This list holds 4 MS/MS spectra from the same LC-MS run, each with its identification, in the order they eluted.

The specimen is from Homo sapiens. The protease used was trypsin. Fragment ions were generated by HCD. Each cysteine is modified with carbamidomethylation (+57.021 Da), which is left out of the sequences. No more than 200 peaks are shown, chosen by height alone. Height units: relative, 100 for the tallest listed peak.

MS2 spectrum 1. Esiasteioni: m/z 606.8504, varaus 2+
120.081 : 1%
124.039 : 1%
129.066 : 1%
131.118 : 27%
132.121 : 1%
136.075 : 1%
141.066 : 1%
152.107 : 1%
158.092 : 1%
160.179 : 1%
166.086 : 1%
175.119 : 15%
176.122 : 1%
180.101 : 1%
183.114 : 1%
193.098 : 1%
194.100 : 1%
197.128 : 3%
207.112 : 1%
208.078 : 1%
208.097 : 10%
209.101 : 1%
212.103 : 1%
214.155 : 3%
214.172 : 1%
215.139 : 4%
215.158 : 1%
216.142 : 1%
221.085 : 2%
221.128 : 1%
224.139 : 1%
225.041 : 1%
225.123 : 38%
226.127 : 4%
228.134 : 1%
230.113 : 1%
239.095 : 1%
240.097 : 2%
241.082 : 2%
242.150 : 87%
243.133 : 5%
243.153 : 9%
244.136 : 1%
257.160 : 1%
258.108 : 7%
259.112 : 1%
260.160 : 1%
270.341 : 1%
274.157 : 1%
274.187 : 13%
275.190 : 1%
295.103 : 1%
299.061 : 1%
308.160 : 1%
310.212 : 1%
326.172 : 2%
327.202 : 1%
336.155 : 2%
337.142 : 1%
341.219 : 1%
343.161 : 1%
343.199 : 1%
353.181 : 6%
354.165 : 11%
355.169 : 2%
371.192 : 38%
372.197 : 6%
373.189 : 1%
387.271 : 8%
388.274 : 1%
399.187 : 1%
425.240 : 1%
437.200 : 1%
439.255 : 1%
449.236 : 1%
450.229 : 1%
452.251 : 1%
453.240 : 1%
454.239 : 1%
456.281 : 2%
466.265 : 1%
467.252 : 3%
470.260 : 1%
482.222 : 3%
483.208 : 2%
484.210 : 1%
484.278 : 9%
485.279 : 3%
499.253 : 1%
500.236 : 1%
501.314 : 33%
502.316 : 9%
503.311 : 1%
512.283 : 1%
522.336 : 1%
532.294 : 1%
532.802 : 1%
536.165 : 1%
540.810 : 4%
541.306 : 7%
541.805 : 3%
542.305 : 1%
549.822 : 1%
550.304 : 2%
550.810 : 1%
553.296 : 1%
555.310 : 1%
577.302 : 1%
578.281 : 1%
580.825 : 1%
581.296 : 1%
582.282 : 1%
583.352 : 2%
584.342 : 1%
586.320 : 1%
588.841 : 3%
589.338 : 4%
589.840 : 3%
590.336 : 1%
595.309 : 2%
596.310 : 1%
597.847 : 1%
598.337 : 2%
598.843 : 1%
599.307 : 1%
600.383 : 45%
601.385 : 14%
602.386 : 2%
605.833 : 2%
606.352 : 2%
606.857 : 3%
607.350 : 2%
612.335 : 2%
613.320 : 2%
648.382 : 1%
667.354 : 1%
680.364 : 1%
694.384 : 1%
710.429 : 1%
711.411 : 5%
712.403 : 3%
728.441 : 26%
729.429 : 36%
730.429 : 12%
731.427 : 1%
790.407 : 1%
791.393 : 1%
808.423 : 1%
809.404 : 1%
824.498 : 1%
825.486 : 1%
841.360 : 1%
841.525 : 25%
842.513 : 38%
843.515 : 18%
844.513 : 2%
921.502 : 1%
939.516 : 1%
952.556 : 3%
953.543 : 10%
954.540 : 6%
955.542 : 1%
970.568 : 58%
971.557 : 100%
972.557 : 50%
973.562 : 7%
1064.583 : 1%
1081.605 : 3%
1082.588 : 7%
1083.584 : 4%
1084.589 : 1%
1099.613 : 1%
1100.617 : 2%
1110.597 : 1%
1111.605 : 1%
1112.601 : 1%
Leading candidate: LQELQ[Deamidated]VNLVR
Probability correct: 99%
Mods: deamidation on Q5 | Calculated mass: 1211.6874 Da | Share of listed intensity explained: 75% | From protein: Histidine ammonia-lyase (HAL, P42357) | Taxon: Homo sapiens | Neutral mass: 1211.686 Da
Annotation:
ion	m/z
y8	971.557
b2	242.150
y8 iso1	972.557
y5	600.383
y7	842.513
b2-NH3	225.123
b3	371.192
y6	729.429
y4	501.314
y7 iso1	843.515
y1	175.119
y5 iso1	601.385
y2	274.187
y6 iso1	730.429
b3-NH3	354.165
y8-H2O	953.543
y4 iso1	502.316
b2 iso1	243.153
b4	484.278
y3	387.271
int. QE	258.108
y8 iso2	973.562
y9-H2O^2	541.306
y9-NH3	1082.588
b3 iso1	372.197
y8-H2O iso1	954.540
b3-H2O	353.181
int. EL	243.133
b2-NH3 iso1	226.127
y9-NH3 iso1	1083.584
int. EL-CO	215.139
a2	214.155
b4-NH3	467.252
y9-H2O^2 iso1	541.805
y9-H2O	1081.605
b4 iso1	485.279
y6-NH3	712.403
int. QE-H2O	240.097
y5 iso2	602.386
b5	613.320
y5-NH3	583.352
y7 iso2	844.513
parent-NH3^2	598.337
b3-NH3 iso1	355.169
b5-H2O	595.309
y9^2	550.304
a4	456.281
y9 iso1	1100.617
y3 iso1	388.274
y2 iso1	275.190
int. QELQ[Deamidated]	500.236
y8-H2O iso2	955.542
y9	1099.613
parent-NH3^2 iso1	598.843
b7-NH3	809.404
int. VNL	327.202
int. EL iso1	244.136
parent-H2O^2	597.847
y6 iso2	731.427
b4-H2O	466.265
a3	343.199
b7-H2O	808.423
b6-H2O	694.384
y9^2 iso1	550.810
int. QE-CO	230.113
y7-NH3	825.486
y9-H2O^2 iso2	542.305
int. QE iso1	259.112
y1 iso1	176.122
y9-NH3 iso2	1084.589
b5-H2O iso1	596.310
b8-H2O	921.502
b8	939.516
y2-NH3	257.160
int. NL	228.134
a2 iso1	215.158
int. EL-CO iso1	216.142
y1-NH3	158.092
int. Q[Deamidated]VN	343.161
b2-H2O	224.139

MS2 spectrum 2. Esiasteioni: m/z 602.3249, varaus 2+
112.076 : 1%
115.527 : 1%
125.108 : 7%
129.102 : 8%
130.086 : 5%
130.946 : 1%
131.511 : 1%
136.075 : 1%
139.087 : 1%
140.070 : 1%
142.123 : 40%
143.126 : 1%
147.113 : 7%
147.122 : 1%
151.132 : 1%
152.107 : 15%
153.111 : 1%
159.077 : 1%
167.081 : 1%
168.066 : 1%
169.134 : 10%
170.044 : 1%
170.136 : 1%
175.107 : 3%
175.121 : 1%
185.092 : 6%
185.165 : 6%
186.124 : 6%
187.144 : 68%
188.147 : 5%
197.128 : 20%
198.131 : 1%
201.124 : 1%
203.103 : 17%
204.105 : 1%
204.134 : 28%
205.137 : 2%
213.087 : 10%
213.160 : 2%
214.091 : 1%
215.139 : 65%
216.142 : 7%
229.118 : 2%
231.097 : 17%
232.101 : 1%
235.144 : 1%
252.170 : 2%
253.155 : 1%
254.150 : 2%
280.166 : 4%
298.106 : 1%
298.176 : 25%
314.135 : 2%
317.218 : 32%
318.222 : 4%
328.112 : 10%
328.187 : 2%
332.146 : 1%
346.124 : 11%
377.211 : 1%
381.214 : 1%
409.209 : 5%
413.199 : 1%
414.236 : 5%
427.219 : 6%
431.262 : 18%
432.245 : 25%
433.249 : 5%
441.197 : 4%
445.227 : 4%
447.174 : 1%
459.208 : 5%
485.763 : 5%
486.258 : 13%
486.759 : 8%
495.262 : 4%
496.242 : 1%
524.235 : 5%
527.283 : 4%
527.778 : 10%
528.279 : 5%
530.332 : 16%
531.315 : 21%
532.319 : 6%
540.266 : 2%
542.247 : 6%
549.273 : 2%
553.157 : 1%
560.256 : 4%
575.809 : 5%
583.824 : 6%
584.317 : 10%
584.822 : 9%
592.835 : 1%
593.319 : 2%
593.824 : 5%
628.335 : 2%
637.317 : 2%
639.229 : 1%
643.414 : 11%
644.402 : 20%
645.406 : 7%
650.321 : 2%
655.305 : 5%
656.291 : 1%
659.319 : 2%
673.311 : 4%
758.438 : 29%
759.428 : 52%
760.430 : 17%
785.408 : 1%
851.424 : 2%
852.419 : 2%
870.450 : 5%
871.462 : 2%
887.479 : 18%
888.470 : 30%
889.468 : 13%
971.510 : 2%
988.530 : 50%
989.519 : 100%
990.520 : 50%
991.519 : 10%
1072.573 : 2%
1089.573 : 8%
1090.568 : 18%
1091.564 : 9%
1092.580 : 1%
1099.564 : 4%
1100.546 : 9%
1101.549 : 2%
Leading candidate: LTTEDLVN[Deamidated]LGK
Probability correct: 99%
Mods: deamidation on N8 | Calculated mass: 1202.6394 Da | Share of listed intensity explained: 69% | From protein: Histidine ammonia-lyase (HAL, P42357) | Taxon: Homo sapiens | Neutral mass: 1202.635 Da
Annotation:
ion	m/z
y9	989.519
a2	187.144
b2	215.139
y7	759.428
y9 iso1	990.520
y3	317.218
y8	888.470
y2	204.134
y4	432.245
b3-H2O	298.176
y5	531.315
b2-H2O	197.128
y6	644.402
y10	1090.568
int. TE	231.097
y7 iso1	760.430
int. TT	203.103
y8 iso1	889.468
y9-H2O^2	486.258
int. TED	346.124
int. TED-H2O	328.112
int. TE-H2O	213.087
y9 iso2	991.519
y10 iso1	1091.564
y9-H2O^2 iso1	486.759
y1-H2O	129.102
y1	147.113
y6 iso1	645.406
b2 iso1	216.142
int. LV-CO	185.165
int. TT-H2O	185.092
b4-H2O	427.219
y5 iso1	532.319
y2-H2O	186.124
b5-H2O	542.247
a2 iso1	188.147
y4 iso1	433.249
y8-H2O	870.450
y1-NH3	130.086
y4-H2O	414.236
int. TEDL	459.208
y9^2	495.262
b5	560.256
y3 iso1	318.222
b4	445.227
int. TT-CO	175.107
y9-H2O	971.510
y2 iso1	205.137
int. TTE-H2O	314.135
int. LV	213.160
parent-H2O^2	593.319
int. DLV	328.187
int. DL	229.118
int. TTED	447.174
b2-H2O iso1	198.131
int. DL-CO	201.124
int. TT iso1	204.105
int. TE iso1	232.101
int. TTE	332.146
int. TE-H2O iso1	214.091

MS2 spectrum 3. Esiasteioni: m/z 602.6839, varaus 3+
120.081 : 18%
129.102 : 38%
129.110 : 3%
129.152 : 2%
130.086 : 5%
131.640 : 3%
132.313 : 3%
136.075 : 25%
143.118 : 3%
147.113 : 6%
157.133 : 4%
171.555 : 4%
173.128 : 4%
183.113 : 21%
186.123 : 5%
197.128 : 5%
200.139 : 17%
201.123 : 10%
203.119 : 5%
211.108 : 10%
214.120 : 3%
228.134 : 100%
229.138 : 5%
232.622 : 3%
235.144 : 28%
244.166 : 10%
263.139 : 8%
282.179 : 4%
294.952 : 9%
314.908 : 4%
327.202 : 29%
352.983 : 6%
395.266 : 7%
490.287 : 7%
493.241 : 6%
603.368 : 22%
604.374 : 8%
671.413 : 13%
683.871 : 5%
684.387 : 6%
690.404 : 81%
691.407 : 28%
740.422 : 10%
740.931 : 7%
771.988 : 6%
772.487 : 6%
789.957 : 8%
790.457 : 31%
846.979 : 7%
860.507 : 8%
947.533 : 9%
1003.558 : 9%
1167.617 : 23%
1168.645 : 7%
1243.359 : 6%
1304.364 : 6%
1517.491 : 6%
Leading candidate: INVLAKGYSGISLETLK
Probability correct: 99%
Mods: none | Calculated mass: 1805.0299 Da | Share of listed intensity explained: 64% | From protein: Histidine ammonia-lyase (HAL, P42357) | Taxon: Homo sapiens | Neutral mass: 1805.030 Da
Annotation:
ion	m/z
b2	228.134
y6	690.404
y1-H2O	129.102
b3	327.202
y6 iso1	691.407
immonium Y	136.075
y11	1167.617
int. IS-H2O	183.113
a2	200.139
b2-NH3	211.108
y14^2	740.422
int. IS	201.123
b10	1003.558
y9	947.533
y8	860.507
y15^2	789.957
y16^2	846.979
y4	490.287
y1	147.113
int. KG	186.123
y1-NH3	130.086
b2 iso1	229.138
int. IS-CO	173.128
int. NV	214.120

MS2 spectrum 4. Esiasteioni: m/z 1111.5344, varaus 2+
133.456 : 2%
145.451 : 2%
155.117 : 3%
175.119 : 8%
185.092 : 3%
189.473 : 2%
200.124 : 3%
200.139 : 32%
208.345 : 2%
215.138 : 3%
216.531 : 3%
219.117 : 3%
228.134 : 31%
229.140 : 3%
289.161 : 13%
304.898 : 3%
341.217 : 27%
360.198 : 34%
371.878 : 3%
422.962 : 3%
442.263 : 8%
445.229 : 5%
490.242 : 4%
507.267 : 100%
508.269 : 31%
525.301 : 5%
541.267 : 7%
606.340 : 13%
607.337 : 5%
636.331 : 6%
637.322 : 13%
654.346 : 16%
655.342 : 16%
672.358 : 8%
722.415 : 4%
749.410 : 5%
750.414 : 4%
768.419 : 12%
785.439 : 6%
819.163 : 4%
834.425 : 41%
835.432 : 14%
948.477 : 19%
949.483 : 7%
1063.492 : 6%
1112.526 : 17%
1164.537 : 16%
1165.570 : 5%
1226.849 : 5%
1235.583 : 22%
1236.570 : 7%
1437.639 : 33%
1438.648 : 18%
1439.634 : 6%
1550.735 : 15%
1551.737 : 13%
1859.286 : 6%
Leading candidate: NIITTELN[Deamidated]SATDNPMVFANR
Probability correct: 90%
Mods: deamidation on N8 | Calculated mass: 2221.0685 Da | Share of listed intensity explained: 80% | From protein: Histidine ammonia-lyase (HAL, P42357) | Taxon: Homo sapiens | Neutral mass: 2221.054 Da
Annotation:
ion	m/z
y4	507.267
y7	834.425
y3	360.198
y13	1437.639
a2	200.139
y4 iso1	508.269
b2	228.134
b3	341.217
y11	1235.583
y8	948.477
y13 iso1	1438.648
b6-H2O	654.346
y10	1164.537
y14	1550.735
y7 iso1	835.432
y5	606.340
y14 iso1	1551.737
y2	289.161
b7-NH3	768.419
b4	442.263
y1	175.119
b6	672.358
y8 iso1	949.483
y9	1063.492
b7	785.439
b5-H2O	525.301
int. ITTE	445.229
y4-NH3	490.242
b2 iso1	229.140
int. IT	215.138